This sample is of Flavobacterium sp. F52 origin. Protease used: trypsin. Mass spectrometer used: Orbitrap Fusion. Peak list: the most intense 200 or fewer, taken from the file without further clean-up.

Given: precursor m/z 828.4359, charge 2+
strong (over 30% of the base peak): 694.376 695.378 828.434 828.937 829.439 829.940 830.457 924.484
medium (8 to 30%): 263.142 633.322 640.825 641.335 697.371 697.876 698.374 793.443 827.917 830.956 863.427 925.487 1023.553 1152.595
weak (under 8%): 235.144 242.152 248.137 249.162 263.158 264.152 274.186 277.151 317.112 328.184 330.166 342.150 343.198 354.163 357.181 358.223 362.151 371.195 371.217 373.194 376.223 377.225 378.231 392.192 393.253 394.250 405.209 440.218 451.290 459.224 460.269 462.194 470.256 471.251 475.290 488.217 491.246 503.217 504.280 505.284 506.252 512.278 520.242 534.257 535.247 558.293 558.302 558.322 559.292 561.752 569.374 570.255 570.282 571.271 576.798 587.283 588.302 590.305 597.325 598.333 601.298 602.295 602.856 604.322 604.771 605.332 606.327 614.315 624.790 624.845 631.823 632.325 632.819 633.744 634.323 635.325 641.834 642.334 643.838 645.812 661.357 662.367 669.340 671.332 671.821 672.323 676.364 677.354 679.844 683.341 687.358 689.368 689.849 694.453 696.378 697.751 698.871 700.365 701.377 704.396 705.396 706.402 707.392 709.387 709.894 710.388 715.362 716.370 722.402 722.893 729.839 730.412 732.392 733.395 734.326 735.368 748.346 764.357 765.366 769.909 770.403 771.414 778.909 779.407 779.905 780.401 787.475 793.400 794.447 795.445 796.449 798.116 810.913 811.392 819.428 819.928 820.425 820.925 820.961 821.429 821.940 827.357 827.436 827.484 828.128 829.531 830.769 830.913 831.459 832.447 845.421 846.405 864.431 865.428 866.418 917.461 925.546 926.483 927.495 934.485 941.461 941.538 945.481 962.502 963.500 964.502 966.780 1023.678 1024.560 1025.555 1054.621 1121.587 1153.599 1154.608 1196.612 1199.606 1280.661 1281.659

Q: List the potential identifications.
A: VYLQEVMVPHWVR (99%)

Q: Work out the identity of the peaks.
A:
* 274.186 = y2+
* 460.269 = y3+
* 597.325 = y4+
* 694.376 = y5+
* 793.443 = y6+
* 924.484 = y7+
* 1023.553 = y8+
* 512.278 = y8++
* 1152.595 = y9+
* 576.798 = y9++
* 1280.661 = y10+
* 640.825 = y10++
* 697.371 = y11++
* 778.909 = y12++
* 263.142 = b2+
* 376.223 = b3+
* 504.280 = b4+
* 633.322 = b5+
* 732.392 = b6+
* 863.427 = b7+
* 962.502 = b8+
* 1196.612 = b10+
* 677.354 = y5-NH3+
* 631.823 = y10-H2O++
* 632.325 = y10-NH3++
* 769.909 = y12-H2O++
* 715.362 = b6-NH3+
* 845.421 = b7-H2O+
* 846.405 = b7-NH3+
* 945.481 = b8-NH3+
* 590.305 = b10-NH3++
* 683.341 = b11-NH3++
* 235.144 = a2+
* 605.332 = a5+
* 704.396 = a6+
* 819.428 = prec-H2O++
* 819.928 = prec-NH3++
* 828.434 = prec++
* 277.151 = int. YL
* 459.224 = int. EVMV
* 470.256 = int. LQEV
* 488.217 = int. QEVM
* 534.257 = int. YLQE
* 377.225 = b3+ iso1
* 505.284 = b4+ iso1
* 598.333 = y4+ iso1
* 634.323 = b5+ iso1
* 635.325 = b5+ iso2
* 695.378 = y5+ iso1
* 696.378 = y5+ iso2
* 697.876 = y11++ iso1
* 698.374 = y11++ iso2
* 698.871 = y11++ iso3
* 733.395 = b6+ iso1
* 779.407 = y12++ iso1
* 779.905 = y12++ iso2
* 780.401 = y12++ iso3
* 794.447 = y6+ iso1
* 795.445 = y6+ iso2
* 820.425 = prec-NH3++ iso1
* 820.925 = prec-NH3++ iso2
* 821.429 = prec-NH3++ iso3
* 828.937 = prec++ iso1
* 829.439 = prec++ iso2
* 829.940 = prec++ iso3
* 864.431 = b7+ iso1
* 865.428 = b7+ iso2
* 925.487 = y7+ iso1
* 926.483 = y7+ iso2
* 963.500 = b8+ iso1
* 964.502 = b8+ iso2
* 1024.560 = y8+ iso1
* 1025.555 = y8+ iso2
* 1153.599 = y9+ iso1
* 1154.608 = y9+ iso2
* 1281.659 = y10+ iso1

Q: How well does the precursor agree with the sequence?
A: The theoretical m/z is 828.4400, which gives an error of -4.9 ppm.

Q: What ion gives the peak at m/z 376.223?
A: m/z 376.223, ion b3+, the first 3 residues (VYL), charge 1+.

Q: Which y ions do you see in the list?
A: y2, y3, y4, y5, y6, y7, y8, y9, y10, y11 and y12.